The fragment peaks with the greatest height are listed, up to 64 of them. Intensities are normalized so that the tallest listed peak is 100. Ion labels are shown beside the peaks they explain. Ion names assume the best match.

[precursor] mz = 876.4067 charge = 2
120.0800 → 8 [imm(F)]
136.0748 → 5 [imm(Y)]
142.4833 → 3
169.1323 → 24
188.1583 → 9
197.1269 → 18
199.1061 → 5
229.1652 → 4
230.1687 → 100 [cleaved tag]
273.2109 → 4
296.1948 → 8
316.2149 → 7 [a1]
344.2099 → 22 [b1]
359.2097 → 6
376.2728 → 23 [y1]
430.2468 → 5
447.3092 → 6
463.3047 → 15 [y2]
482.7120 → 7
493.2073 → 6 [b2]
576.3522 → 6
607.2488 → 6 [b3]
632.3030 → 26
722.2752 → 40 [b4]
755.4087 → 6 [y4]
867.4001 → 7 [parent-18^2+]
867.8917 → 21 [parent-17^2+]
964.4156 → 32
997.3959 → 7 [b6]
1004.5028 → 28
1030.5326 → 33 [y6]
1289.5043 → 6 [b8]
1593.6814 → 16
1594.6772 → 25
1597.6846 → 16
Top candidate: [TMT6plex]-NC[Methylthio]NDFQYESK[TMT6plex]
Probability correct: 99%
Mods: a TMT 6/10/11-plex tag on the N-terminus, methylthio (MMTS) blocking on C2 and a TMT 6/10/11-plex tag on K10 | Precursor mass error: -4.1 ppm | Intensity explained: 55% | Residues whose order the peaks leave open: F5-Q6, Y7-E8

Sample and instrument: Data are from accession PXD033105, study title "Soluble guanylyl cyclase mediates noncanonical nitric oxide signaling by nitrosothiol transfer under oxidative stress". Species in the dataset: Mus musculus and Rattus norvegicus. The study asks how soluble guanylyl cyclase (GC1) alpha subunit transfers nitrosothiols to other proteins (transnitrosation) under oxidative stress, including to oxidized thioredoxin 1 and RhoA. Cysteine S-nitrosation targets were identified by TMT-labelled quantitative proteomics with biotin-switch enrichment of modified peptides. Digested with trypsin. Instrument for these spectra: Q Exactive HF.